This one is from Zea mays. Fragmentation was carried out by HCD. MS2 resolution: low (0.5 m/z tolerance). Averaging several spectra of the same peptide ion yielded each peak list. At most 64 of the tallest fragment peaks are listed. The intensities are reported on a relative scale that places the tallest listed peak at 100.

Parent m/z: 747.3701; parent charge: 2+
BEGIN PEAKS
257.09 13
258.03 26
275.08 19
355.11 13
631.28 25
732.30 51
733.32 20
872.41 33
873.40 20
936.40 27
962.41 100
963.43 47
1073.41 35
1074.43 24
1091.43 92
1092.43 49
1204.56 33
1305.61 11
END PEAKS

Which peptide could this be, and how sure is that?
STTLETETLNEQK
Confidence: 0.99

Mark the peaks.
- y8, 962.41
- y9, 1091.43
- y6, 732.30
- y9 isotope, 1092.43
- y8 isotope, 963.43
- b10-NH3 or y9-H2O, 1073.41
- y10, 1204.56
- y2-NH3, 258.03
- y5, 631.28
- y6 isotope, 733.32
- y2, 275.08
- y2-H2O, 257.09
- y11, 1305.61

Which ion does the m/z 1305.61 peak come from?
At m/z 1305.61: y11, corresponding to the last 11 residues (TLETETLNEQK), charge 1+.

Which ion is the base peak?
m/z 962.41 is assigned as y8, that is, the last 8 residues (TETLNEQK), charge 1+.